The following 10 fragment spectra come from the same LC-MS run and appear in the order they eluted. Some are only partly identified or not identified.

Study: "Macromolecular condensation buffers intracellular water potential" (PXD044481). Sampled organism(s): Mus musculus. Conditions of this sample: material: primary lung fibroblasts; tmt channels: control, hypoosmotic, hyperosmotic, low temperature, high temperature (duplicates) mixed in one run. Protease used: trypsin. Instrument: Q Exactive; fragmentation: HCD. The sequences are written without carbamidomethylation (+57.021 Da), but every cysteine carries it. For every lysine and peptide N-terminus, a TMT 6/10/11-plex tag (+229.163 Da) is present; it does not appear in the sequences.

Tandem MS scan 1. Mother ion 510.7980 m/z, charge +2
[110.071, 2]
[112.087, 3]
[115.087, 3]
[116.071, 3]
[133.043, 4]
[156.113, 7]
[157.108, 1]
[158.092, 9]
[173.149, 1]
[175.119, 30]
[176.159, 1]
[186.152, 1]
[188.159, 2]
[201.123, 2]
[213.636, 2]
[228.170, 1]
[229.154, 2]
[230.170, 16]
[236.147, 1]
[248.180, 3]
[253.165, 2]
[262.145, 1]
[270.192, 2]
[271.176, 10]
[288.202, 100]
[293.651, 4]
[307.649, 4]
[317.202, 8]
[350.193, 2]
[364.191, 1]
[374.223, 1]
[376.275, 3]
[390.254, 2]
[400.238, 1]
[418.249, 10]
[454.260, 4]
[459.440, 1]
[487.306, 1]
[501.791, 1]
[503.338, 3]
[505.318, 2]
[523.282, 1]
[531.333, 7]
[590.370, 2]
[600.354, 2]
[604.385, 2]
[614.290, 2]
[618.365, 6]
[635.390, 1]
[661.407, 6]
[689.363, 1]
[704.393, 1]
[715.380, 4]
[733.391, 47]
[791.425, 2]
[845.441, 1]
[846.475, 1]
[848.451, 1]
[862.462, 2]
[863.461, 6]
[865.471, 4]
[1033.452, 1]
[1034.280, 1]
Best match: STLSDLR
ID confidence: uncertain, 50%
Alternative assignments: STLSDIR - uncertain, 50%
The I/L forms fit the peaks equally well.
Annotated peaks (first sequence): 112.09 Imm-R-NH3, 157.11 y1-H2O, 158.09 y1-NH3, 175.12 y1, 201.12 int. LS, 230.17 tag ion, 270.19 y2-H2O, 271.18 y2-NH3, 288.20 y2, 317.20 b1, 390.25 a2, 400.24 b2-H2O, 418.25 b2, 501.79 prec-H2O++, 503.34 a3, 531.33 b3, 590.37 a4, 600.35 b4-H2O, 618.37 b4, 704.39 y6, 715.38 b5-H2O, 733.39 b5, 846.48 b6

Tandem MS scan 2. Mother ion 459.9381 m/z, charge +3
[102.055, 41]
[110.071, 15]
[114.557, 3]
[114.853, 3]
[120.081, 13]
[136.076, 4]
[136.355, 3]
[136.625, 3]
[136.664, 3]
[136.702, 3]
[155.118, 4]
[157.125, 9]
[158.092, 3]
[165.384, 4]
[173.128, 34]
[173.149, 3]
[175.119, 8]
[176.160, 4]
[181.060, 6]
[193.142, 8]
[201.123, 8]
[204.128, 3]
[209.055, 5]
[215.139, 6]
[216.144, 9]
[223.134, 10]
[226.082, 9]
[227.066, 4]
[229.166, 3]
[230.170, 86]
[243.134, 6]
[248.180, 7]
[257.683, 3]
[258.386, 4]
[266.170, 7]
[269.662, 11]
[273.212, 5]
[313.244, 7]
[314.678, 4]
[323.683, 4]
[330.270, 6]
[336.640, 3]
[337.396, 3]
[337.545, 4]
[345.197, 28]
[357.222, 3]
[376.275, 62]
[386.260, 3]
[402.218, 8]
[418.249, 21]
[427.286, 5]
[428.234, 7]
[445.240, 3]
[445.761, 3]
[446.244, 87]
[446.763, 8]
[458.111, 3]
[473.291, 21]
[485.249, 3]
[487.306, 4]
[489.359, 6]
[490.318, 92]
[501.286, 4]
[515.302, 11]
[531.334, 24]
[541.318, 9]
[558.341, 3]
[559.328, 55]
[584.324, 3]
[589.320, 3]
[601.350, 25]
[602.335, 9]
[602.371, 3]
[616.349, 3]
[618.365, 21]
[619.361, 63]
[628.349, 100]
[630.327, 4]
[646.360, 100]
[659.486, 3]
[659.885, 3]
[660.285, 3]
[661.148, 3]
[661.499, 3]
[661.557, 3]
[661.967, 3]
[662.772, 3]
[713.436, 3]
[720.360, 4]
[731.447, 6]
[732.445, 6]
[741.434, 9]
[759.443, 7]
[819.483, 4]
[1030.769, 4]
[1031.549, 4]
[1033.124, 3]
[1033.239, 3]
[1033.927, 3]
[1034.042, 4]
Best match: DTISIENK
ID confidence: secure, 99%
Alternative assignments: n/a
Modifications: only the fixed ones
Stretches of unproven order: none
Annotated peaks: 102.06 Imm-E, 173.13 int. IS-CO, 201.12 int. IS, 215.14 int. TI, 230.17 tag ion, 243.13 int. IE, 345.20 b1, 376.28 y1, 418.25 a2, 428.23 b2-H2O, 446.24 b2, 473.29 y2-NH3, 490.32 y2, 531.33 a3, 541.32 b3-H2O, 559.33 b3, 601.35 y3-H2O, 602.34 y3-NH3, 618.37 a4, 619.36 y3, 628.35 b4-H2O, 646.36 b4, 731.45 a5, 732.45 y4, 741.43 b5-H2O, 759.44 b5, 819.48 y5

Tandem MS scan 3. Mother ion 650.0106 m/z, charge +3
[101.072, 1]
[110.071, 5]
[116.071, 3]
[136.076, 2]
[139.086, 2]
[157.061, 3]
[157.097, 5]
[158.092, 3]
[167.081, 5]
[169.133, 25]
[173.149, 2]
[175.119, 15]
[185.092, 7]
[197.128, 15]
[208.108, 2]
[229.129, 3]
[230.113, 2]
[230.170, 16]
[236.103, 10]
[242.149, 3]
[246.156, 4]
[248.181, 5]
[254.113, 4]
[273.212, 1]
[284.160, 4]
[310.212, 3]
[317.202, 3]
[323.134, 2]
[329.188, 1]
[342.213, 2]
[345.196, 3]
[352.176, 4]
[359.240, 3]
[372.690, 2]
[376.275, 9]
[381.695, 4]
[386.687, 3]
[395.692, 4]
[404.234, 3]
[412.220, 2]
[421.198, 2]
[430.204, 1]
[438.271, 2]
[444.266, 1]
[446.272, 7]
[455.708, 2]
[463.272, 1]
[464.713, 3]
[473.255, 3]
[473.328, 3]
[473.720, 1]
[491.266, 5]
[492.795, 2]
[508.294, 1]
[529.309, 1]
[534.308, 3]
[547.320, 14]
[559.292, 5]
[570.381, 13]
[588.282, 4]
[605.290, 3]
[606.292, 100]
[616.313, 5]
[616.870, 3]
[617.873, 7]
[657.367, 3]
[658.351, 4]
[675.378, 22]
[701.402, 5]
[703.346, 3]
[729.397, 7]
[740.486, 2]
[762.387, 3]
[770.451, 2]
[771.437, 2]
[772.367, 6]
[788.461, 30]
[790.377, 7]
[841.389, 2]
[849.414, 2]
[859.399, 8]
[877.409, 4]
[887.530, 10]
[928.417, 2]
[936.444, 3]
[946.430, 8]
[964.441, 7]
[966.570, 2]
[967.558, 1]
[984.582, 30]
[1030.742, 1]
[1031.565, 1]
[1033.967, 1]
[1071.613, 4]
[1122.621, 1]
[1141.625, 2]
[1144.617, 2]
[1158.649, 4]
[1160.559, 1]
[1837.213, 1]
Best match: SSSDPSSSPVLQTSLAR
ID confidence: secure, 99%
Alternative assignments: n/a
Modifications: only the fixed ones
Stretches of unproven order: none
Annotated peaks: 101.07 Imm-Q, 157.10 int. PS-CO, 158.09 y1-NH3, 167.08 int. PS-H2O, 169.13 int. PV-CO, 175.12 y1, 185.09 int. PS, 197.13 int. PV, 229.13 y2-NH3, 230.11 int. QT, 230.17 tag ion, 242.15 int. LQ, 246.16 y2, 284.16 int. SPV, 310.21 int. PVL, 317.20 b1, 329.19 y6-H2O++, 342.21 y3-NH3, 359.24 y3, 404.23 b2, 438.27 int. PVLQ, 444.27 y8++, 446.27 y4, 463.27 a3, 473.26 b3-H2O, 491.27 b3, 492.80 y9++, 529.31 y5-H2O, 547.32 y5, 588.28 b4-H2O, 606.29 b4, 657.37 y6-H2O, 658.35 y6-NH3, 675.38 y6, 703.35 b5, 762.39 a6, 770.45 y7-H2O, 771.44 y7-NH3, 772.37 b6-H2O, 788.46 y7, 790.38 b6, 849.41 a7, 859.40 b7-H2O, 877.41 b7, 887.53 y8, 936.44 a8, 946.43 b8-H2O, 964.44 b8, 966.57 y9-H2O, 967.56 y9-NH3, 984.58 y9, 1071.61 y10, 1141.63 y11-NH3, 1158.65 y11, 1160.56 b10

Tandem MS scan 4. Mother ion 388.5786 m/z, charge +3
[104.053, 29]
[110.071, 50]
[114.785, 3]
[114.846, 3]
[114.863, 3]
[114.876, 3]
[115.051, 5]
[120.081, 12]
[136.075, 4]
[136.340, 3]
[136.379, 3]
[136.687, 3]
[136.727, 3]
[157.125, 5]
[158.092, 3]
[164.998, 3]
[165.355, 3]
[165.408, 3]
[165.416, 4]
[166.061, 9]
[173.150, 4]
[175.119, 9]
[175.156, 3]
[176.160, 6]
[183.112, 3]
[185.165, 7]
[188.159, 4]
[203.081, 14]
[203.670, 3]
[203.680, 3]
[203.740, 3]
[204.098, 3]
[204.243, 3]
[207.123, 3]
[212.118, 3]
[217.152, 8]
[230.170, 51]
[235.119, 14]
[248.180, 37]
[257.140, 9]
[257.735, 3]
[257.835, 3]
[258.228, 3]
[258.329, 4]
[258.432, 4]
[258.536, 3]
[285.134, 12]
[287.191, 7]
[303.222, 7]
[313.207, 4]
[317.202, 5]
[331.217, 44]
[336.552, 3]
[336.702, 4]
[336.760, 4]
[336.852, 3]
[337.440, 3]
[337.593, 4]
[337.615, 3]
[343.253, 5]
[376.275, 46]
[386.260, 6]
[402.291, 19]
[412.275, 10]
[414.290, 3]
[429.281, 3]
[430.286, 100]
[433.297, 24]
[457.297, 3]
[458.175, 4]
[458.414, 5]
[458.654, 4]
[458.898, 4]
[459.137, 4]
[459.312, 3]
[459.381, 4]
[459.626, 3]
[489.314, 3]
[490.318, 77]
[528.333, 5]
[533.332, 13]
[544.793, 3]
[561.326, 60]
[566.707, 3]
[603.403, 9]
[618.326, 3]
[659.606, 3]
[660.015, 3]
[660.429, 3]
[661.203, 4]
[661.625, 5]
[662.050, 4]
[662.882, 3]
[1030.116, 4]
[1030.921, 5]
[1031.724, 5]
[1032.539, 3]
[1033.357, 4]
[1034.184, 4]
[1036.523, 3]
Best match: TVMIGGK
ID confidence: secure, 98%
Alternative assignments: n/a
Modifications: only the fixed ones
Stretches of unproven order: none
Annotated peaks: 104.05 Imm-M, 115.05 int. GG, 217.15 y2++, 230.17 tag ion, 303.22 a1, 331.22 b1, 376.28 y1, 402.29 a2, 412.28 b2-H2O, 430.29 b2, 433.30 y2, 490.32 y3, 533.33 a3, 561.33 b3, 603.40 y4

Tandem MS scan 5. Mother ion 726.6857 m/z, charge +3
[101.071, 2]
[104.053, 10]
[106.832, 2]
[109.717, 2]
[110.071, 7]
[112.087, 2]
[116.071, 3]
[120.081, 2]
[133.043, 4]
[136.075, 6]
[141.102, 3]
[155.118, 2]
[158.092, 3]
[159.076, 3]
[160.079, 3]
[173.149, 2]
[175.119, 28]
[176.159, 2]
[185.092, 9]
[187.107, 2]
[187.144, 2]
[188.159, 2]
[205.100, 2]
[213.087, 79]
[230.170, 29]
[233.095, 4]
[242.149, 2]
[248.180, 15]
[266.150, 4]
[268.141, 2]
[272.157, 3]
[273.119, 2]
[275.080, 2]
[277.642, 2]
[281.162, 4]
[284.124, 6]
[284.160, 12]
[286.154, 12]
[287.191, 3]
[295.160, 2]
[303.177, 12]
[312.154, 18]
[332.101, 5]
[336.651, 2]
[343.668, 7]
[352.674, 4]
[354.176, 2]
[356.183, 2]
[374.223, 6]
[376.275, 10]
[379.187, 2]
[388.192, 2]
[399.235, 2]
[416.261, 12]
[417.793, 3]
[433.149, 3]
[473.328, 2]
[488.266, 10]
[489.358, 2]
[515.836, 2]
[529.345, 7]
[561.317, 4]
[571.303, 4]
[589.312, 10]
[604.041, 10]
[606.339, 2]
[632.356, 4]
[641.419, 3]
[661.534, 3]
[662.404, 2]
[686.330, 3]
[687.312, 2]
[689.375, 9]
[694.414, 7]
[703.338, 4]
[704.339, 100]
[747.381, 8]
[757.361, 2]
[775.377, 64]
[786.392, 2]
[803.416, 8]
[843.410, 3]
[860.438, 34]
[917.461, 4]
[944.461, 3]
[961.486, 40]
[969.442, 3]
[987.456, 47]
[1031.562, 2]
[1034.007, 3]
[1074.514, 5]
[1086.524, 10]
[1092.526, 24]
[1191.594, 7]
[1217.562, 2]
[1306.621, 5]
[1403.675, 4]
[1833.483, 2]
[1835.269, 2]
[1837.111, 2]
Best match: GSNTDAPDVMTGNCLLQR
ID confidence: secure, 99%
Alternative assignments: n/a
Modifications: only the fixed ones
Stretches of unproven order: none
Annotated peaks: 101.07 Imm-Q, 104.05 Imm-M, 112.09 Imm-R-NH3, 133.04 Imm-C(cam), 158.09 y1-NH3, 159.08 int. TG, 175.12 y1, 185.09 int. PD-CO, 205.10 int. MT-CO, 213.09 int. PD, 230.17 tag ion, 233.10 int. MT, 242.15 int. LQ, 273.12 int. TGN, 275.08 int. NC, 284.12 int. DAP, 286.15 y2-NH3, 287.19 b1, 303.18 y2, 312.15 int. PDV, 332.10 int. GNC, 374.22 b2, 399.24 y3-NH3, 416.26 y3, 433.15 int. TGNC, 488.27 b3, 529.35 y4, 561.32 a4, 571.30 b4-H2O, 589.31 b4, 686.33 b5-H2O, 687.31 b5-NH3, 689.38 y5, 704.34 b5, 747.38 a6, 757.36 b6-H2O, 775.38 b6, 786.39 y6-NH3, 803.42 y6, 843.41 y7-NH3, 860.44 y7, 944.46 y8-NH3, 961.49 y8, 969.44 b8-H2O, 987.46 b8, 1074.51 y9-H2O, 1086.52 b9, 1092.53 y9, 1191.59 y10, 1217.56 b10, 1306.62 y11, 1403.68 y12

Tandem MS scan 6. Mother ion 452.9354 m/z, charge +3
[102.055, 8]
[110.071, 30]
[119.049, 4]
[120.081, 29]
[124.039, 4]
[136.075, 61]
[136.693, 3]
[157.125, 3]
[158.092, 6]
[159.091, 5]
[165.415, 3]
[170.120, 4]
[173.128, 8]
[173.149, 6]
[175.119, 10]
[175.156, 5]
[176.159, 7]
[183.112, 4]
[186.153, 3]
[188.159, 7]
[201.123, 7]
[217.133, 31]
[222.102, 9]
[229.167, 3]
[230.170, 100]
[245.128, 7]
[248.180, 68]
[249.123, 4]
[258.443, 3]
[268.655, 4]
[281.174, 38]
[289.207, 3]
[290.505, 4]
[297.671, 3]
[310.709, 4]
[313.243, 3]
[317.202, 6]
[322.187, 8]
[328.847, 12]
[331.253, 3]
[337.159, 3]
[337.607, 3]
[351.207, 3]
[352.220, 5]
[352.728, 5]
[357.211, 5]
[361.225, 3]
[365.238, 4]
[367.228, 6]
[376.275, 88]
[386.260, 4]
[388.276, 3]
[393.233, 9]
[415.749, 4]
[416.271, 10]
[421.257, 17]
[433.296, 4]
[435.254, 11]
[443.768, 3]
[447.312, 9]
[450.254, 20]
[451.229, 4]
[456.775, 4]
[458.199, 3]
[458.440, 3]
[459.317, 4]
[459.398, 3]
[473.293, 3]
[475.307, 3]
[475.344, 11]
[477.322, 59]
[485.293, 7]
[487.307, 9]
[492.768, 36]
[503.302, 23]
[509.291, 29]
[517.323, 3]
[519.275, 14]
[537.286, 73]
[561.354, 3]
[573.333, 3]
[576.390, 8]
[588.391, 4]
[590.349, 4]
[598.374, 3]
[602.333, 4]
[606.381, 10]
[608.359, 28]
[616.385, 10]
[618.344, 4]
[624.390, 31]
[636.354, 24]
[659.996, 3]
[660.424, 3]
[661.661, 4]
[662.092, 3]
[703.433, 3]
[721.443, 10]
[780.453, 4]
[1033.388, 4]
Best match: YGSVPFTK
ID confidence: secure, 99%
Alternative assignments: n/a
Modifications: only the fixed ones
Stretches of unproven order: none
Annotated peaks: 120.08 Imm-F, 136.08 Imm-Y, 230.17 tag ion, 352.22 y4-H2O++, 361.23 y4++, 365.24 a1, 376.28 y1, 393.23 b1, 450.25 b2, 477.32 y2, 509.29 a3, 519.28 b3-H2O, 537.29 b3, 606.38 y3-H2O, 608.36 a4, 618.34 b4-H2O, 624.39 y3, 636.35 b4, 703.43 y4-H2O, 721.44 y4

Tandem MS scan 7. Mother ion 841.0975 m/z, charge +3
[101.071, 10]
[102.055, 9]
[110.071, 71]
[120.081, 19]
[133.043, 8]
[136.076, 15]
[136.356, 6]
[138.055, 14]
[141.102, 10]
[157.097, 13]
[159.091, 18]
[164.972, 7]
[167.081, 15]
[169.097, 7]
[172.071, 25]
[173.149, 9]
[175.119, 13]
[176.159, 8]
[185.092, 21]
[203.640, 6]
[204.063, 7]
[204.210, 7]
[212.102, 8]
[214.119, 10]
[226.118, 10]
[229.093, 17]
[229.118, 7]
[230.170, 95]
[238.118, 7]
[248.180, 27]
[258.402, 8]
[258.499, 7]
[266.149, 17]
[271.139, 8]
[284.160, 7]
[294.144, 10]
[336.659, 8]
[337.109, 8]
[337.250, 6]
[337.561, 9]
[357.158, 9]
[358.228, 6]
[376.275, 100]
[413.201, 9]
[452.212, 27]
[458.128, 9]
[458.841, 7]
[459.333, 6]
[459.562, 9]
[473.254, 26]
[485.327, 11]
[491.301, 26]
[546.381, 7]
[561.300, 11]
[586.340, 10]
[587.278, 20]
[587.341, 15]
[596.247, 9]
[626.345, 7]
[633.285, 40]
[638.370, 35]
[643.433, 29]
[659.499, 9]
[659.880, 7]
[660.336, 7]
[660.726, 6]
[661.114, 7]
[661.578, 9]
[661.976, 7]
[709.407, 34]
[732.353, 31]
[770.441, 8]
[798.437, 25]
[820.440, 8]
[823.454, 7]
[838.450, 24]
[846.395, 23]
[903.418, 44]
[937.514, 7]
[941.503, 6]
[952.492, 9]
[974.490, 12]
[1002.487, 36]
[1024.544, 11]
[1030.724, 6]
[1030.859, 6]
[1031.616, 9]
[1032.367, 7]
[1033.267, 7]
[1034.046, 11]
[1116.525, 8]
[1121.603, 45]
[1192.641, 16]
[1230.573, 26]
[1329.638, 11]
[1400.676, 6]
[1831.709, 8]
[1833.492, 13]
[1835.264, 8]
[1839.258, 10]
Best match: GCGEVNGVNGGVAPSVEAFDK
ID confidence: secure, 99%
Alternative assignments: n/a
Modifications: only the fixed ones
Stretches of unproven order: G1-E4
Annotated peaks: 102.06 Imm-E, 120.08 Imm-F, 133.04 Imm-C(cam), 214.12 int. GGV, 229.09 int. NGG, 230.17 tag ion, 266.15 int. PSV-H2O, 271.14 int. VNG, 284.16 int. PSV, 376.28 y1, 413.20 int. PSVE, 491.30 y2, 561.30 y8++, 633.29 b4, 638.37 y3, 709.41 y4, 732.35 b5, 820.44 y5-H2O, 838.45 y5, 846.40 b6, 903.42 b7, 937.51 y6, 974.49 a8, 1002.49 b8, 1024.54 y7, 1116.53 b9, 1121.60 y8, 1192.64 y9, 1230.57 b11, 1329.64 b12, 1400.68 b13

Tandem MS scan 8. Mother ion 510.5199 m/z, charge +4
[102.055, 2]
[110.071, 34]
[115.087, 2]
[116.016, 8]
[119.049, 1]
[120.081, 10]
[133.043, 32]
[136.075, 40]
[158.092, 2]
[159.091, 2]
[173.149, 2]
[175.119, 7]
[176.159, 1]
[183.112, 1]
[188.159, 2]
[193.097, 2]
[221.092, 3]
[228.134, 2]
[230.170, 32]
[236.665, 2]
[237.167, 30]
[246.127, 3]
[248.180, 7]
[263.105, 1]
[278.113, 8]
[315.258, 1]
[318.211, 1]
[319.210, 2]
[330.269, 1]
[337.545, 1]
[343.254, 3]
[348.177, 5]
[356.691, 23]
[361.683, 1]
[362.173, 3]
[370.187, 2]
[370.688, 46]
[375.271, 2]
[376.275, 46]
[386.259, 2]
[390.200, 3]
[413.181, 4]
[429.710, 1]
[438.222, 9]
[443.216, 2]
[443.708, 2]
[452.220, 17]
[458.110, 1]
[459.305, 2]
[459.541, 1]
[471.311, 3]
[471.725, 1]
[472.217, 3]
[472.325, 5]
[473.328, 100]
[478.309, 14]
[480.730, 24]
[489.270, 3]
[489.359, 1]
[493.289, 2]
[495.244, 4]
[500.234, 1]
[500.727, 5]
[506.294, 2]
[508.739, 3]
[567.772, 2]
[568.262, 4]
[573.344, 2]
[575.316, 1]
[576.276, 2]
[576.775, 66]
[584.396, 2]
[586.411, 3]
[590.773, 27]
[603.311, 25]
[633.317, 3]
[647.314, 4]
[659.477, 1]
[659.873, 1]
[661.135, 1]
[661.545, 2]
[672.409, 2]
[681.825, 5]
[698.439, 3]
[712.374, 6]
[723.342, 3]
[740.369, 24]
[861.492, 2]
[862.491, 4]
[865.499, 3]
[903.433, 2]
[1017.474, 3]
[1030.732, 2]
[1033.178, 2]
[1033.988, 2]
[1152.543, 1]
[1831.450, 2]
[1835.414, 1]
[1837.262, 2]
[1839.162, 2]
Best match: CVNHYGGYLCLPK
ID confidence: secure, 99%
Alternative assignments: n/a
Modifications: only the fixed ones
Stretches of unproven order: none
Annotated peaks: 110.07 Imm-H, 133.04 Imm-C(cam), 136.08 Imm-Y, 193.10 int. YG-CO, 221.09 int. YG, 230.17 tag ion, 237.17 y2++, 278.11 int. YGG, 361.68 b4-H2O++, 362.17 b4-NH3++, 370.69 b4++, 376.28 y1, 390.20 b1, 443.22 b5-H2O++, 443.71 b5-NH3++, 452.22 b5++, 471.73 b6-H2O++, 472.22 b6-NH3++, 473.33 y2, 480.73 b6++, 489.27 b2, 500.23 b7-H2O++, 500.73 b7-NH3++, 575.32 a3, 586.41 y3, 590.77 b8++, 603.31 b3, 647.31 b9++, 712.37 a4, 723.34 b4-NH3, 740.37 b4, 903.43 b5, 1017.47 b7

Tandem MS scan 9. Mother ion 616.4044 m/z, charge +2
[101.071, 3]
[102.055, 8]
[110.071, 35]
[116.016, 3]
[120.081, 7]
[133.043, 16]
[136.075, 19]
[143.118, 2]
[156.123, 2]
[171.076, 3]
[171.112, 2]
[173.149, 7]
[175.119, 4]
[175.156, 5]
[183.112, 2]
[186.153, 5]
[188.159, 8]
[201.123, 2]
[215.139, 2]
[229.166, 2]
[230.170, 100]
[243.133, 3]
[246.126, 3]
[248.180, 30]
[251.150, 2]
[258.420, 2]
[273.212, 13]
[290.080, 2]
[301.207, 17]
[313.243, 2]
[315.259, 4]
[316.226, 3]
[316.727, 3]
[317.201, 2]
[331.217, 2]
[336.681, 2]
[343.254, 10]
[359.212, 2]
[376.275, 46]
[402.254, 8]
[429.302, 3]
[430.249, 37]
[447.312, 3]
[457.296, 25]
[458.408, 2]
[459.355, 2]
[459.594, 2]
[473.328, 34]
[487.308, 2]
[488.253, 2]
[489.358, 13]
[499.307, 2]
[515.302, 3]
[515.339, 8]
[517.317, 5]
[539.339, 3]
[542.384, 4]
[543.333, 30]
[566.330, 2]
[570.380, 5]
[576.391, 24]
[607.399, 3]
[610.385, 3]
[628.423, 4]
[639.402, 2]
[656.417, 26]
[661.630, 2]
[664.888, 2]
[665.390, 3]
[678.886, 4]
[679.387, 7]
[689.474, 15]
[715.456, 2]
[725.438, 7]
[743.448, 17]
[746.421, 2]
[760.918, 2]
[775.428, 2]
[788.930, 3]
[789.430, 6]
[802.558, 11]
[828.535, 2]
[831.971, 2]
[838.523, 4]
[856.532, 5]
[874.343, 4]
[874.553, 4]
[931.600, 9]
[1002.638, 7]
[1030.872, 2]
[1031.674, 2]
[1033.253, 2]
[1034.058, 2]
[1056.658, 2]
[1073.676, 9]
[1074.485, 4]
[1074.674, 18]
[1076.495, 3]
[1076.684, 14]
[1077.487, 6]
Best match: AELLSLK
ID confidence: secure, 99%
Alternative assignments: n/a
Modifications: only the fixed ones
Stretches of unproven order: none
Annotated peaks: 102.06 Imm-E, 230.17 tag ion, 273.21 a1, 301.21 b1, 376.28 y1, 402.25 a2, 430.25 b2, 457.30 y6-H2O++, 489.36 y2, 515.34 a3, 543.33 b3, 576.39 y3, 607.40 prec-H2O++, 628.42 a4, 656.42 b4, 689.47 y4, 715.46 a5, 725.44 b5-H2O, 743.45 b5, 802.56 y5, 828.54 a6, 838.52 b6-H2O, 856.53 b6, 931.60 y6

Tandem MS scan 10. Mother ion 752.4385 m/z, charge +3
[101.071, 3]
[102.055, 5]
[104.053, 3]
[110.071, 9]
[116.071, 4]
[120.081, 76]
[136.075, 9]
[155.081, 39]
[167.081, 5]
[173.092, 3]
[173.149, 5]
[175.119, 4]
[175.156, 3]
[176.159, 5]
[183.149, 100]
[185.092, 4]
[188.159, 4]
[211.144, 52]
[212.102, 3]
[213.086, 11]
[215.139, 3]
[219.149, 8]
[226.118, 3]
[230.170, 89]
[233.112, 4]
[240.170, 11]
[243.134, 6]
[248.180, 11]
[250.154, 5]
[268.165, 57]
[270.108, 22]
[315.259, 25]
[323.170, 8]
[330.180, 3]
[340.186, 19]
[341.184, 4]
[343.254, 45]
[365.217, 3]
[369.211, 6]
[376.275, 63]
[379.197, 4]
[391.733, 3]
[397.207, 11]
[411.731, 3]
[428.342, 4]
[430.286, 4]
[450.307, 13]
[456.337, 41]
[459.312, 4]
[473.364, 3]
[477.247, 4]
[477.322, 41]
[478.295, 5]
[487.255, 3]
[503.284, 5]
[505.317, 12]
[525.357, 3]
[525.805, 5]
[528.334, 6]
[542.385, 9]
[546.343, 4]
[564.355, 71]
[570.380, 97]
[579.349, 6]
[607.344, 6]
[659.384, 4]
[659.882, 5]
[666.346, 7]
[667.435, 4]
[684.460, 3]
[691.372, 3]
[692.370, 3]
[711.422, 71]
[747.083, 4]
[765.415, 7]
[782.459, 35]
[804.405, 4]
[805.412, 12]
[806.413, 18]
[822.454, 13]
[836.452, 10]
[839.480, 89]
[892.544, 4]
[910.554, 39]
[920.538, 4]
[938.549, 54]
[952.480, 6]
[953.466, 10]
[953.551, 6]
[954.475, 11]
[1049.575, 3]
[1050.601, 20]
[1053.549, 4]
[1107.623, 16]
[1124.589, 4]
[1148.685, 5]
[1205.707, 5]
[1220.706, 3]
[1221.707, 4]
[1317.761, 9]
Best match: ILNPDGVPLGPLEFSTK
ID confidence: secure, 99%
Alternative assignments: n/a
Modifications: only the fixed ones
Stretches of unproven order: L12-E13
Annotated peaks: 102.06 Imm-E, 120.08 Imm-F, 155.08 int. GP, 183.15 int. PL-CO, 185.09 int. PD-CO, 211.14 int. PL, 212.10 int. NP, 213.09 int. PD, 215.14 int. LE-CO, 230.17 tag ion, 243.13 int. LE, 268.17 int. PLG, 270.11 int. PDG, 315.26 a1, 340.19 int. PLE, 343.25 b1, 365.22 int. PLGP, 376.28 y1, 397.21 int. GPLE, 411.73 y5-H2O++, 428.34 a2, 456.34 b2, 459.31 y2-H2O, 477.32 y2, 487.26 int. PLEF, 525.81 y7++, 542.39 a3, 546.34 y3-H2O, 564.36 y3, 570.38 b3, 607.34 int. PLGPLE, 659.38 y10++, 659.88 y10++ isotope, 667.44 b4, 711.42 y4, 782.46 b5, 822.45 b6-NH3, 839.48 b6, 910.55 a7, 920.54 b7-H2O, 938.55 b7, 953.55 y6, 1050.60 y7, 1107.62 y8, 1148.69 b9, 1205.71 b10, 1220.71 y9, 1221.71 y9 isotope, 1317.76 y10